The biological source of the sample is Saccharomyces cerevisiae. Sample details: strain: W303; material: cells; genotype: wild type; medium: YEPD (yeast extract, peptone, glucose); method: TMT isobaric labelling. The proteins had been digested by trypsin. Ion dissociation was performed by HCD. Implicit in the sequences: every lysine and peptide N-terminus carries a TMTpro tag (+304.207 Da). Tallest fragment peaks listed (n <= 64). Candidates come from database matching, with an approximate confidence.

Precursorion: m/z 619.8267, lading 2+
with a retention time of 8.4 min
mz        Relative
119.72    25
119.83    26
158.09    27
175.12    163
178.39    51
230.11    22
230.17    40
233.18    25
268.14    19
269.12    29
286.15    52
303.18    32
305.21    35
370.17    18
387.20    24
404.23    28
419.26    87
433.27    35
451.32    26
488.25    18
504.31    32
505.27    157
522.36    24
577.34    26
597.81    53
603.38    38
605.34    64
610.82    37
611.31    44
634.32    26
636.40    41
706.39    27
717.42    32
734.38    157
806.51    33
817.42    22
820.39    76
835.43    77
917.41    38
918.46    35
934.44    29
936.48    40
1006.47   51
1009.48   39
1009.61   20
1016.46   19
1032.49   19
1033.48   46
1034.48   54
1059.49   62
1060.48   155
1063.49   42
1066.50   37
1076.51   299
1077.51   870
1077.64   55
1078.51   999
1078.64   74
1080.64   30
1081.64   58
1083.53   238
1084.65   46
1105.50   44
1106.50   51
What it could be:
1. NWETTQR - 99%
Modifications: only the fixed ones | Elemental formula: C47[13C]7H84N14[15N]2O17 | Monoisotopic mass: 1237.6376 Da | Bonds covered: 6 of 6 | Species: Saccharomyces cerevisiae | Observed mass: 1237.639 Da
Fragment matches: 175.12 -> y1, 303.18 -> y2, 404.23 -> y3, 505.27 -> y4, 634.32 -> y5, 820.39 -> y6, 419.26 -> b1, 605.34 -> b2, 734.38 -> b3, 835.43 -> b4, 936.48 -> b5, 158.09 -> y1-NH3, 286.15 -> y2-NH3, 387.20 -> y3-NH3, 488.25 -> y4-NH3, 817.42 -> b4-H2O, 918.46 -> b5-H2O, 577.34 -> a2, 706.39 -> a3, 610.82 -> precursor-H2O^2, 611.31 -> precursor-NH3^2, 305.21 -> intact tag